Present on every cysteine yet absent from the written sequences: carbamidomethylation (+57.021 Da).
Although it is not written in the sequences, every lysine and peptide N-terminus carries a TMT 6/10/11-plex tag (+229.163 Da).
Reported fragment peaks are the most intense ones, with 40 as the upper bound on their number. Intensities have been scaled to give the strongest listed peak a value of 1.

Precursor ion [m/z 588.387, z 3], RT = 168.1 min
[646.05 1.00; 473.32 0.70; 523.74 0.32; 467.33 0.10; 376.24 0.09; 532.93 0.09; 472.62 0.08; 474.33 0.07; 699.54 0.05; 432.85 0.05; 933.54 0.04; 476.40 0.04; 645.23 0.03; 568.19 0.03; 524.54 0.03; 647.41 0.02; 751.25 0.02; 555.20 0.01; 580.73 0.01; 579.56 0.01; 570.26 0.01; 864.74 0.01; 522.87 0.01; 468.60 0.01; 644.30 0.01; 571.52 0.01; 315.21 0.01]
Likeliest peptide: LPDPVLSLLIPK
Match probability: 99%
PTMs: only the fixed ones | Chemical formula: C79[13C]8H149N15[15N]2O20 | Monoisotopic mass: 1762.1374 Da | Intensity explained: 89% | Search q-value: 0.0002 | Species: Paratrimastix pyriformis | Neutral mass: 1762.139 Da | Order not shown by the fragments: L1-L6
Identified fragments: y1 (376.24), y2 (473.32), y4 (699.54), b6++ (432.85), b7++ (476.40), b8++ (532.93), b10++ (646.05), b7-H2O (933.54), b7-H2O++ (467.33), b8-H2O++ (523.74), y2 M+1 (474.33)

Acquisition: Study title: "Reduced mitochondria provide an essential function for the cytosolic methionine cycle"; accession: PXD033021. Organism(s): Paratrimastix pyriformis. Sample details: material: cells; tmt channels: differential centrifugation subcellular fractions (LOPIT). Digestion enzyme: trypsin. Fragmentation by CID; spectra measured on Orbitrap Fusion. The fragment scans are low resolution (about ±0.5 m/z).